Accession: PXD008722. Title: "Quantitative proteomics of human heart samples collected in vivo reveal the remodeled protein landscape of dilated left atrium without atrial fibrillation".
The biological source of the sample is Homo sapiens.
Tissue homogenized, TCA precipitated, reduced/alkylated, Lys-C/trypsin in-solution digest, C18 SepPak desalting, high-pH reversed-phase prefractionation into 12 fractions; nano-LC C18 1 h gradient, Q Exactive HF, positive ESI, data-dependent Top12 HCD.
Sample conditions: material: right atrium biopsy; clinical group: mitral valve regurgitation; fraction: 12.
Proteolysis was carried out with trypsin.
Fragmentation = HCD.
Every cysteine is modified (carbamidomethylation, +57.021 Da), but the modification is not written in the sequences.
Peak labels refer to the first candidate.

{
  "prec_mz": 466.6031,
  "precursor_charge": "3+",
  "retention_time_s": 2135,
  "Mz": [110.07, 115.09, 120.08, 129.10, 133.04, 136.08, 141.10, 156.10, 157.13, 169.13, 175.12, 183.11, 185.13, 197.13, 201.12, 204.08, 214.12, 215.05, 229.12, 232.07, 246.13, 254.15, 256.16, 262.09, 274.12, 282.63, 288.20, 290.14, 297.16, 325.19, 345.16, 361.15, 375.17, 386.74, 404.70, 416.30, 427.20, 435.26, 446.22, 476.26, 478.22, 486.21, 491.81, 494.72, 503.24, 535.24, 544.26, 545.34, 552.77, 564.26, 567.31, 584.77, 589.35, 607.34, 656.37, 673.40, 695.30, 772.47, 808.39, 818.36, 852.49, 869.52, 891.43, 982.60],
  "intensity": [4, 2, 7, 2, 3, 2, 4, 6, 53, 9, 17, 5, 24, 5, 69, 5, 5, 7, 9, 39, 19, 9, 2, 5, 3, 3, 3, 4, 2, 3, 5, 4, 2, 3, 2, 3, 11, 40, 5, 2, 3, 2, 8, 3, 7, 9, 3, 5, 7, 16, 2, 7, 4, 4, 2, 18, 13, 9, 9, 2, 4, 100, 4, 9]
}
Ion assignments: y1+ (175.12), y3+ (416.30), y4+ (545.34), y5+ (673.40), y6+ (772.47), y6++ (386.74), y7+ (869.52), y7++ (435.26), y8+ (982.60), y8++ (491.81), y10++ (607.34), b2+ (185.13), b3+ (256.16), y5-NH3+ (656.37), y7-NH3+ (852.49), a2+ (157.13), PV-CO internal (169.13), PV internal (197.13), AC-CO internal (204.08), AC internal (232.07), CI-CO internal (246.13), CI internal (274.12), PVQ internal (325.19), LAC internal (345.16), PVQEL internal (567.31), immonium C(cam) (133.04)
Possible identities:
- ALACIPVQELKR [confident]
Mods: only the fixed ones; Formula: C61H108N18O17S; Explained intensity: 60%; Bond coverage: 9 of 11; Protein: Peptide-N(4)-(N-acetyl-beta-glucosaminyl)asparagine amidase (NGLY1, Q96IV0); Position in protein: 194-205; Species: Homo sapiens
Another precursor seems to contribute: DIVNM(+15.99)LMHHDR [z=3] - b2+ (229.12), y2+ (290.14), y3+ (427.20), y4+ (564.26), y5+ (695.30), y6+ (808.39)